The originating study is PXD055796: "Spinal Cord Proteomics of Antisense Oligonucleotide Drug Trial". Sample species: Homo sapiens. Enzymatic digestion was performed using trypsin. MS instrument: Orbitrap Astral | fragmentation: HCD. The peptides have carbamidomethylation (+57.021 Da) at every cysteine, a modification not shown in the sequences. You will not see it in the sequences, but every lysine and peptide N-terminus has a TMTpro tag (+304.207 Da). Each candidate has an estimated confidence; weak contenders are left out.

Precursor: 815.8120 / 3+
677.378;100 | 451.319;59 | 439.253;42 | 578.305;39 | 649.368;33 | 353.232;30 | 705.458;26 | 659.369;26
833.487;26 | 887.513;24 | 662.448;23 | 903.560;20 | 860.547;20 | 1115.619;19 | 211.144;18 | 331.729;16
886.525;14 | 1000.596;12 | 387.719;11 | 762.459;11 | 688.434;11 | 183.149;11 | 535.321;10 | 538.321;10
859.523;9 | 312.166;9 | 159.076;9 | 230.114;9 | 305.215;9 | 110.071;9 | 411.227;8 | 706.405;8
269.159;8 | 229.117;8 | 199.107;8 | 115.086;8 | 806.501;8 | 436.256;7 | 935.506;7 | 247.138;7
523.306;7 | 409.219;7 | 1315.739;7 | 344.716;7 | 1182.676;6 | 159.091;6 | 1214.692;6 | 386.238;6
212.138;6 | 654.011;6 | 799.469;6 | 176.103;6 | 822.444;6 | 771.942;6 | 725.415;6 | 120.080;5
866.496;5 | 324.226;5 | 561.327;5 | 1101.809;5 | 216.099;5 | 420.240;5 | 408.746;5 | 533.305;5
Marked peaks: 451.319: y1 +K, 705.458: y3 +PR[+0.9840], 353.232: y3 2+, 806.501: y4 +T, 903.560: y5 +P, 420.240: b1 +D, 578.305: b3 +AS, 677.378: b4 +V, 887.513: b6 +PL, 1000.596: b7 +I, 1115.619: b8 +D, 1214.692: b9 +V, 1315.739: b10 +T, 688.434: y3-NH3, 344.716: y3-NH3 2+, 886.525: y5-NH3, 659.369: b4-H2O, 859.523: a6, 159.076: int(AS), 183.149: int(PL-CO), 199.107: int(PT), 211.144: int(PL), 216.099: int(TN), 229.117: int(ID), 324.226: int(PLI), 439.253: int(PLID), 538.321: int(PLIDV), 305.215: intact tag
Peptide matches:
* DASVPLIDVTNLPTPR[+0.9840]K (0.90)
PTMs: citrullination on R16
Elemental formula: C97[13C]14H187N23[15N]4O33
Precursor error: +0.2 ppm
Share of listed intensity explained: 62%
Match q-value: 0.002
From protein: Exocyst complex component 4 (EXOC4, Q96A65)
Residues: 224-240
Taxon: Homo sapiens
Measured neutral mass: 2444.414 Da
Residues the ladder does not order: A2-S3, P5-L6, N11-L12, P15-R16